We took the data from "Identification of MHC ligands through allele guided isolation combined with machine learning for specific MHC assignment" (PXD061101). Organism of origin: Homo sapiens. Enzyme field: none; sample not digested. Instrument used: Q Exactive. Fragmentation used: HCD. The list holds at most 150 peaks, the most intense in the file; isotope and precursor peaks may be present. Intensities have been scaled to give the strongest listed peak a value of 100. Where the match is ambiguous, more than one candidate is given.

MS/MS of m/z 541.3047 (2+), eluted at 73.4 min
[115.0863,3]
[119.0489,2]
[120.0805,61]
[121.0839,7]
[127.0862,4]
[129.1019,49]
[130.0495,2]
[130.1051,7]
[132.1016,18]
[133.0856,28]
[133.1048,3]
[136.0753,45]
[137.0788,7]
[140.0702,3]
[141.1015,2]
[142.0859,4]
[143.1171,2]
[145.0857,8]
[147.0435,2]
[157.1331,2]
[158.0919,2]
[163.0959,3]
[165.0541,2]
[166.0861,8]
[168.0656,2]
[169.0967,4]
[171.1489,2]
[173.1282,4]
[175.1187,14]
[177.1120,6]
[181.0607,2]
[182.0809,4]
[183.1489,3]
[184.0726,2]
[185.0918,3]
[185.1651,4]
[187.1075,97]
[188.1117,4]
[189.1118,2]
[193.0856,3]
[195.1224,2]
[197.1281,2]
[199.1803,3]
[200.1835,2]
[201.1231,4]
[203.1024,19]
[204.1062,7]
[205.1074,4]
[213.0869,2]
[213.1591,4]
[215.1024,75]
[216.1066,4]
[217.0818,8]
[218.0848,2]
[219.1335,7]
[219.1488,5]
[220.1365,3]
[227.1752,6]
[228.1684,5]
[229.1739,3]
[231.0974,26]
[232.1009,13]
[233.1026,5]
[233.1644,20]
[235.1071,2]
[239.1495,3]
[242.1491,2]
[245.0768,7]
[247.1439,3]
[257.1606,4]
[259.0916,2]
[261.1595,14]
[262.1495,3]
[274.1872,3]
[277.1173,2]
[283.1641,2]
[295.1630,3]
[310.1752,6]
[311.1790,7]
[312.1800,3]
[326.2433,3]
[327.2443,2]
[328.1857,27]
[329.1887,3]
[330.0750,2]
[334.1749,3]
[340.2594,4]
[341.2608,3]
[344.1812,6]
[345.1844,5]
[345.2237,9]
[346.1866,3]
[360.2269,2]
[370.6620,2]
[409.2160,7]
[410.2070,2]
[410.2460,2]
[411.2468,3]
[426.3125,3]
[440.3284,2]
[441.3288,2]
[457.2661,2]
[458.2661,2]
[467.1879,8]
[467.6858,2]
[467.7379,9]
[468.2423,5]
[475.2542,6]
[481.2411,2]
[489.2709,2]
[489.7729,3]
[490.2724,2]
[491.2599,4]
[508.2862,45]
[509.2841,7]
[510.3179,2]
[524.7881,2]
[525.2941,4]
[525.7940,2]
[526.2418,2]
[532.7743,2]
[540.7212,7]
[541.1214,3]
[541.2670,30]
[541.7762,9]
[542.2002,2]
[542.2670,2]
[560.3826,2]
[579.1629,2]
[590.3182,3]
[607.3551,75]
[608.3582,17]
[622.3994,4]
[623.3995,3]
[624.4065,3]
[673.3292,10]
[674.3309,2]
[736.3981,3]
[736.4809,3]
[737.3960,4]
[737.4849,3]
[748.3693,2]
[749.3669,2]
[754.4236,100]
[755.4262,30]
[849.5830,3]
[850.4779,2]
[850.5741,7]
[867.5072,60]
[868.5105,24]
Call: DVLFVYAVR [99%]
Modifications: none
Calculated mass: 1080.5968 Da
Matched intensity: 59%
Bonds covered: 7 of 8
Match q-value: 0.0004
Source protein: Dolichyl pyrophosphate Glc1Man9GlcNAc2 alpha-1,3-glucosyltransferase (ALG8, Q9BVK2)
Organism: Homo sapiens
Precursor neutral mass: 1080.595 Da
Residues whose order the peaks leave open: D1-V2
Annotation: 120.0805 is imm(F); 121.0839 is imm(F) isotope; 136.0753 is imm(Y); 137.0788 is imm(Y) isotope; 158.0919 is y(1)-NH3; 175.1187 is y(1); 185.1651 is internal VL-CO; 187.1075 is a(2); 188.1117 is a(2) isotope; 213.1591 is internal VL; 215.1024 is b(2); 216.1066 is b(2) isotope; 219.1488 is internal FV-CO; 233.1644 is internal LF-CO; 235.1071 is internal YA; 247.1439 is internal FV; 257.1606 is y(2)-NH3; 261.1595 is internal LF; 274.1872 is y(2); 310.1752 is b(3)-H2O; 328.1857 is b(3); 329.1887 is b(3) isotope; 334.1749 is internal VYA; 345.2237 is y(3); 360.2269 is internal VLF; 410.2070 is internal FVY; 475.2542 is b(4); 481.2411 is internal FVYA; 491.2599 is y(4)-NH3; 508.2862 is y(4); 607.3551 is y(5); 608.3582 is y(5) isotope; 754.4236 is y(6); 755.4262 is y(6) isotope; 850.4779 is y(7)-NH3; 867.5072 is y(7); 868.5105 is y(7) isotope